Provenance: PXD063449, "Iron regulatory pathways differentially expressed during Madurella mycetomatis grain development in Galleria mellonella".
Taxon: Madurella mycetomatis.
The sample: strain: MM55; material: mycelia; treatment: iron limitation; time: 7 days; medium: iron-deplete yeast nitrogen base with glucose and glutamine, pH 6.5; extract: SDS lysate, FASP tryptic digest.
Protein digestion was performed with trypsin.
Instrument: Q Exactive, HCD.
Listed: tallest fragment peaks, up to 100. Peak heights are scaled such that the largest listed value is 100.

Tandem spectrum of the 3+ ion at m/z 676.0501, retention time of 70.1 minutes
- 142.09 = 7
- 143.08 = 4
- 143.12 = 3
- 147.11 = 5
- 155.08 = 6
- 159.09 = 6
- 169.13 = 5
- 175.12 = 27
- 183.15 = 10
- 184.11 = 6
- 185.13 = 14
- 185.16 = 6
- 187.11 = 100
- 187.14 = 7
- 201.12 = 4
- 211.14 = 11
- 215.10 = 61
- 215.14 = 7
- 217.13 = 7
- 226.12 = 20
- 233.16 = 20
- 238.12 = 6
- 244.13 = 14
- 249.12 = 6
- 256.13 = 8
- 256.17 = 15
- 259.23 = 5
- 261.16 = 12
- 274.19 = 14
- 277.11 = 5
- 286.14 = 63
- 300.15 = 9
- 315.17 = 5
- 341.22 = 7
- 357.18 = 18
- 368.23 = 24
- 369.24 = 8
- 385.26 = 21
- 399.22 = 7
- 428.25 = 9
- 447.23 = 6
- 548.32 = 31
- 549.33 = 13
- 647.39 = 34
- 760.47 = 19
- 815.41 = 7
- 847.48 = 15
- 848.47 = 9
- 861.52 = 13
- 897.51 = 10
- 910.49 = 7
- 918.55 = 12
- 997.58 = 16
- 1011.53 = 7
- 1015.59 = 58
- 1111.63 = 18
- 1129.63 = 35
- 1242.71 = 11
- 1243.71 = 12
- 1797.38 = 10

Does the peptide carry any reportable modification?
Negative.

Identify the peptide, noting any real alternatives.
DVAALADKINPGTLVYPIR (0.99)

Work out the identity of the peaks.
175.12 (y1), 385.26 (y3), 548.32 (y4), 647.39 (y5), 760.47 (y6), 861.52 (y7), 918.55 (y8), 1015.59 (y9), 1129.63 (y10), 1242.71 (y11), 215.10 (b2), 286.14 (b3), 357.18 (b4), 897.51 (b9), 1011.53 (b10), 368.23 (y3-NH3), 997.58 (y9-H2O), 1111.63 (y10-H2O), 187.11 (a2), 143.08 (internal-AA), 155.08 (internal-PG), 183.15 (internal-PI-CO), 185.13 (internal-AL), 187.14 (internal-TL-CO), 211.14 (internal-PI), 215.14 (internal-TL), 238.12 (internal-PGT-H2O), 244.13 (internal-DK), 256.13 (internal-PGT), 256.17 (internal-AAL), 300.15 (internal-LAD), 315.17 (internal-ADK), 428.25 (internal-LADK), 1243.71 (y11 13C)